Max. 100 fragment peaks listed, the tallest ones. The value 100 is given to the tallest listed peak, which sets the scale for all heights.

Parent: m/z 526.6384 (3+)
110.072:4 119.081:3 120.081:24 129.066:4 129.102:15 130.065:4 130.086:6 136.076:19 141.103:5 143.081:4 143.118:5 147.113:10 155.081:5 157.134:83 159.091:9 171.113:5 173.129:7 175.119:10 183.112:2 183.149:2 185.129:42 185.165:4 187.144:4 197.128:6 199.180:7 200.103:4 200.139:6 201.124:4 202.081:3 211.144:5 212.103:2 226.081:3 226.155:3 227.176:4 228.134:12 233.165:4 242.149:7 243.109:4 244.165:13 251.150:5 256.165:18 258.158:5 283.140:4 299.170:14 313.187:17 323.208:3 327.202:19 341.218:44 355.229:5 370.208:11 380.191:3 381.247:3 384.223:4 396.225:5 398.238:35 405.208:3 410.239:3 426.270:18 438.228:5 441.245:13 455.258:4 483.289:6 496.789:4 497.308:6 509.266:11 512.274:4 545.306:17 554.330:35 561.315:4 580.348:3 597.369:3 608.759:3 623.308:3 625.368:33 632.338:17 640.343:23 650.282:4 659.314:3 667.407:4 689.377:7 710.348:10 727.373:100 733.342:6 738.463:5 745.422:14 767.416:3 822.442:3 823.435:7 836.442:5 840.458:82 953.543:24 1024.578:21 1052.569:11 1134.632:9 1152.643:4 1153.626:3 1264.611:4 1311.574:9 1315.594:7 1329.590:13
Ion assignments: y1 +K = 147.113 | y2 +P = 244.165 | y3 +P = 341.218 | y3^2 = 171.113 | y4 +G = 398.238 | y6 +NQ = 640.343 | y7 +S = 727.373 | y8 +L = 840.458 | y9 +L = 953.543 | y10 +A = 1024.578 | y11 +Q = 1152.643 | b2 +AL = 185.129 | b3 +A = 256.165 | b4 +A = 327.202 | b5 +V = 426.270 | b6 +Q = 554.330 | b7 +A = 625.368 | y1-18 = 129.102 | y1-17 = 130.086 | y2-18 = 226.155 | y3-18 = 323.208 | y5-17 = 509.266 | y6-17 = 623.308 | y7-17 = 710.348 | y8-18 = 822.442 | y8-17 = 823.435 | y11-18 = 1134.632 | y15-17^2 = 745.422 | a2 = 157.134 | a7 = 597.369 | internal AA = 143.081 | internal GP = 155.081 | internal LS-28 = 173.129 | internal LS-18 = 183.112 | internal LL-28 = 199.180 | internal QA = 200.103 | internal VQ-28 = 200.139 | internal LS = 201.124 | internal SN = 202.081 | internal LL = 227.176 | internal VQ = 228.134 | internal AAV = 242.149 | internal NQ = 243.109 | internal QGP = 283.140 | internal AVQ = 299.170 | internal QAL = 313.187 | internal AAVQ = 370.208 | internal QGPP = 380.191
First choice: ALAAVQALLSNQGPPK
Assignment confidence: 99%
Also possible: nothing close
Modified residues: none; Elemental formula: C70H120N20O21; Monoisotopic mass: 1576.8937 Da; Precursor mass error: -0.2 ppm; Share of listed intensity explained: 72%; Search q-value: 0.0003; Observed mass: 1576.893 Da

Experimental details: Organism of origin: Arabidopsis thaliana. Roots labeled with 150 µM biotin for 1 h; streptavidin bead enrichment of biotinylated proteins, SDS-PAGE in-gel trypsin digest, C18 StageTip cleanup; nanoLC-MS/MS on Q Exactive HF, DDA top10 HCD. Conditions of this sample: strain: Col-0; material: root; treatment: biotin 150 µM, 1 h; extract: streptavidin pull-down of biotinylated proteins. The peptides result from digestion with trypsin. Which instrument? Q Exactive HF. Processing: isotope clusters collapsed and converted to charge 1; other peaks left as measured.